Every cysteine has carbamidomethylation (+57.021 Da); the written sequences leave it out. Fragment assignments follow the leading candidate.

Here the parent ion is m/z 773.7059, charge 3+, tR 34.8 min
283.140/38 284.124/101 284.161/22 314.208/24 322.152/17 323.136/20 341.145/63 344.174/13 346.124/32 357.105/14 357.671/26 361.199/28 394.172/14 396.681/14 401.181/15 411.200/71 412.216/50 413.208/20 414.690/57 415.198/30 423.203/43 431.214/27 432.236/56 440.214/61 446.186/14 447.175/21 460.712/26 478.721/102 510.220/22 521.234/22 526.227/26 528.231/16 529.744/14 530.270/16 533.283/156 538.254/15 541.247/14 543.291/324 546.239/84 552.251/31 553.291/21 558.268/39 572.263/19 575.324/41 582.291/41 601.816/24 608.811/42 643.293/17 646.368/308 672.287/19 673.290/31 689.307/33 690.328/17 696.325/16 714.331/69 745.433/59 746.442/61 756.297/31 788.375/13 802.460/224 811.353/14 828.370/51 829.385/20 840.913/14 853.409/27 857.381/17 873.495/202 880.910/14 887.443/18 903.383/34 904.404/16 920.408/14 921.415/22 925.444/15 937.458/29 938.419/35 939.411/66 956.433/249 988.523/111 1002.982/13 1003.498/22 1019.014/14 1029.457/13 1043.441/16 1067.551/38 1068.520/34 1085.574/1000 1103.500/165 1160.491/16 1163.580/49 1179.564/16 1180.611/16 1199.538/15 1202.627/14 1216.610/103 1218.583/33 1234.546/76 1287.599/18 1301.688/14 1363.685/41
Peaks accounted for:
- y(10), 1085.574
- y(10)^2, 543.291
- y(5), 646.368
- b(9), 956.433
- y(7), 802.460
- y(8), 873.495
- b(10), 1103.500
- y(4), 533.283
- y(9), 988.523
- y(11), 1216.610
- DPA internal, 284.124
- b(5), 546.239
- b(11), 1234.546
- PANQ internal, 411.200
- b(7), 714.331
- b(9)-17, 939.411
- PDAG internal, 341.145
- PDAGV internal, 440.214
- y(6), 745.433
- y(3), 432.236
- b(8), 828.370
- y(11)^2, 608.811
- y(12), 1363.685
- PANQF internal, 558.268
- PAN internal, 283.140
- b(9)-18, 938.419
- PANQFM internal, 689.307
- TED internal, 346.124
- y(2), 361.199
- b(4), 431.214
- VIT internal, 314.208
- b(3)-18, 284.161
- TTED internal, 447.175
- y(16)^2, 887.443
- b(6), 643.293
- b(7)-18, 696.325
- b(5)-18, 528.231
- b(8)-17, 811.353
- y(2)-17, 344.174
Suggested sequence: VTTEDPANQFMPDAGVITAWR - high, 99%
Modifications: none
Chemical formula: C102H155N27O33S
Mass error: -1.8 ppm
Intensity explained: 73%
Source protein: Pyruvate carboxylase (pyc, Q1D5L2)
Position in protein: 352-372
Order not shown by the fragments: V1-E4, W20-R21

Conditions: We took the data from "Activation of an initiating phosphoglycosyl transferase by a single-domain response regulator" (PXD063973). The sample material stems from Myxococcus xanthus DK 1622. Conditions of this sample: strain: DK1622 background; material: cells. Proteins were cut into peptides with trypsin. The measurements used Orbitrap Exploris 480 as the mass spectrometer and HCD for fragmentation.